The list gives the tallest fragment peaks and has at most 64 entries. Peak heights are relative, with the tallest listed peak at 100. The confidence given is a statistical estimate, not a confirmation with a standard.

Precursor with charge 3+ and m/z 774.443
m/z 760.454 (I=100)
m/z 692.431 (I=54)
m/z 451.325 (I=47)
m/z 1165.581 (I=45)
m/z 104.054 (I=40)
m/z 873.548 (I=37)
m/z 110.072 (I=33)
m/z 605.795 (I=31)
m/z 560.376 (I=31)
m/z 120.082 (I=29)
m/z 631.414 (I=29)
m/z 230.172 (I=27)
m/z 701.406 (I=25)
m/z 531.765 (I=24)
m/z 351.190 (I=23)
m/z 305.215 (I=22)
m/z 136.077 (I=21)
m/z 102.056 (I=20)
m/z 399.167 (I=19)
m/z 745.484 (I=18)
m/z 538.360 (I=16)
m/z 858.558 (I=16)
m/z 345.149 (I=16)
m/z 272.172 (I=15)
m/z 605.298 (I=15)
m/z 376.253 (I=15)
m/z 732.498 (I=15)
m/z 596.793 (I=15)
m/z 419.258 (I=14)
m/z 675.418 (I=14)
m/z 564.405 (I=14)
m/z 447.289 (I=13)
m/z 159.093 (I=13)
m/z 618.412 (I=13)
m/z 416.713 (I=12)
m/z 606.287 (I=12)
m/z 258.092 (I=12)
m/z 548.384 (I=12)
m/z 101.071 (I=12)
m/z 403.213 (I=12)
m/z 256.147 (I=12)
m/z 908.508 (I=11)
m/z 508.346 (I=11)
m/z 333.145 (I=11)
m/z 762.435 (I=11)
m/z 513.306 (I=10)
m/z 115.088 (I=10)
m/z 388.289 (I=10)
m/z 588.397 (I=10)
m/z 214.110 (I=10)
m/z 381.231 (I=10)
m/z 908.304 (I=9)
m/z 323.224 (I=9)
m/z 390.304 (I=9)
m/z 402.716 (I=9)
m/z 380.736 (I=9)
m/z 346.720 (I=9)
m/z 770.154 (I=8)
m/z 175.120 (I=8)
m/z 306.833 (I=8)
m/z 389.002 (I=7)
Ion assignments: {"b5": 760.454, "y9": 1165.581, "b6": 873.548, "b3": 560.376, "F immonium": 120.082, "b4": 631.414, "intact tag": 305.215, "E immonium": 102.056, "y2": 272.172, "b1": 376.253, "b2": 447.289, "Q immonium": 101.071, "y7": 908.508, "y4": 513.306, "y1": 175.120}
What it could be:
1. [TMTpro]-AALAELVALPC[Carbamidomethyl]FFTLQPR 99%
Modified residues: a TMTpro tag on the N-terminus and carbamidomethylation on C11
Molecular formula: C102[13C]7H174N24[15N]2O27S
Monoisotopic mass: 2320.2938 Da
Bond coverage: 11 of 17
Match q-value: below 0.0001
Observed mass: 2320.307 Da

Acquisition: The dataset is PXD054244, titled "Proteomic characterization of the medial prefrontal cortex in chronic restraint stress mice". Source organism: Mus musculus. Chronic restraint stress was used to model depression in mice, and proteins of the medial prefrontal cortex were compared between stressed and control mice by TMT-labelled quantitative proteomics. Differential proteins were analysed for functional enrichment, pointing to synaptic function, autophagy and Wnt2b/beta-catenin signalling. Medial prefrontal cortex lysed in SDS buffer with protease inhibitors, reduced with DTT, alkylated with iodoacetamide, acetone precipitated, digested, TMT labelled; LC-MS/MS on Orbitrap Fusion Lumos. Experimental condition: material: medial prefrontal cortex. Enzyme: trypsin. Acquisition instrument: Orbitrap Fusion Lumos.